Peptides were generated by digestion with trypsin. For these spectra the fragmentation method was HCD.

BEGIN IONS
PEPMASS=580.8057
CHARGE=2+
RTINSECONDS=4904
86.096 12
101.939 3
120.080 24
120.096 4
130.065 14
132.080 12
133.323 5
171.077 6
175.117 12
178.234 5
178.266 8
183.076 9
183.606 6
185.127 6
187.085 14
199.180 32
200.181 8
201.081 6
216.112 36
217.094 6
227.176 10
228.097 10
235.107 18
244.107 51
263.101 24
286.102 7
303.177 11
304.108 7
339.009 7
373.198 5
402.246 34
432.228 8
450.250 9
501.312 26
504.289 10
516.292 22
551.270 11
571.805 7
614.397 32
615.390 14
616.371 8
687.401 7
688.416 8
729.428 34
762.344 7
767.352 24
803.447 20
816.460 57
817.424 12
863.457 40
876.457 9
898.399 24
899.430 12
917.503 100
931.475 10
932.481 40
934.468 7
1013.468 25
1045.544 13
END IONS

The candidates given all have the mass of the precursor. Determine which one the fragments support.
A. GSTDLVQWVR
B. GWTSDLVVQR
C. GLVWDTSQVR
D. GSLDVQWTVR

B, i.e. GWTSDLVVQR. b and y ions matched to peaks: 2 for A, 9 for B, 2 for C and 1 for D.

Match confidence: confident, 99%
Annotation:
175.117,y1
303.177,y2
402.246,y3
501.312,y4
614.397,y5
729.428,y6
816.460,y7
917.503,y8
244.107,b2
450.250,y8-H2O^2+
216.112,a2
571.805,precursor-H2O^2+
86.096,imm L/I